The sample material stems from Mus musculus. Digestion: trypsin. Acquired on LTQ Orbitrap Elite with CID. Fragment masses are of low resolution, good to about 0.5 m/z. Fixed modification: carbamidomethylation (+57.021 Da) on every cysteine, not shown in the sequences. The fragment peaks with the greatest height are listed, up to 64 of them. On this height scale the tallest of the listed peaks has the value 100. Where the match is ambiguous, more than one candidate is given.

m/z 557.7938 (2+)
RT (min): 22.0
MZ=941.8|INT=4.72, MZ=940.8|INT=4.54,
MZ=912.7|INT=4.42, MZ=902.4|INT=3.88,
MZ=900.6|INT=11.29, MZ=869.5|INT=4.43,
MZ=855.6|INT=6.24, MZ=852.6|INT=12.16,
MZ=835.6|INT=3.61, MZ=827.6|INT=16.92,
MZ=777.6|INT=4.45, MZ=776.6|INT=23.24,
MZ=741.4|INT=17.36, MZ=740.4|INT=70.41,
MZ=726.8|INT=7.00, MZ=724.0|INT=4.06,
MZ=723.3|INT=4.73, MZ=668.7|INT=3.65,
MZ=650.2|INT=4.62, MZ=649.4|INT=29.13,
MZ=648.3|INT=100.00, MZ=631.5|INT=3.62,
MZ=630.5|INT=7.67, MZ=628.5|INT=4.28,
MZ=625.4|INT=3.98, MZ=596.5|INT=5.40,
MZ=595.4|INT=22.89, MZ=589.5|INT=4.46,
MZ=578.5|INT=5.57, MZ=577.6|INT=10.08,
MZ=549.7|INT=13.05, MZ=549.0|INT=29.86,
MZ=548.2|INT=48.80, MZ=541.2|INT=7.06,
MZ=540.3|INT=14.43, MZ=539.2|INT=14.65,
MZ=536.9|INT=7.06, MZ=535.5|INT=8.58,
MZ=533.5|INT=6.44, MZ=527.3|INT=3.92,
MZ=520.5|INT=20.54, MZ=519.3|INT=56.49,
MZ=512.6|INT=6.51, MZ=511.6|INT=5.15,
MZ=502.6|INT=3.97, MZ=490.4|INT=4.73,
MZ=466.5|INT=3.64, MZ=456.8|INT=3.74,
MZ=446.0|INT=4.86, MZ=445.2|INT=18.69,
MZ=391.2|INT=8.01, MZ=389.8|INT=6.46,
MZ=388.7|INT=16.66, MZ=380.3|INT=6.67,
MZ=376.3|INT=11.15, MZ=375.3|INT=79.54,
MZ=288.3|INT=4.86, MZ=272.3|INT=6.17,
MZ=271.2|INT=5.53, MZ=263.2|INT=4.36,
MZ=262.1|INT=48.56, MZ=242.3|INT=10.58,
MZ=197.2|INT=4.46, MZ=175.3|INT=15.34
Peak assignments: {"175.3": "y1 +R", "375.3": "y3 +SL", "490.4": "y4 +D", "589.5": "y5 +V", "625.4": "b5", "740.4": "b6 +D", "723.3": "b6-17", "827.6": "y7 or b7", "376.3": "y3 13C", "741.4": "b6 13C"}
First choice: MRTHVDSLR (prob. 99%)
Formula: C45H79N17O14S
Calculated mass: 1113.5713 Da
Error: +1.6 ppm
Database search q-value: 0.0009
Source protein: Apolipoprotein A-I (Apoa1, Q00623)
Residues: 175-183
Observed mass: 1113.573 Da
Residues the ladder does not order: M1-H4, S7-L8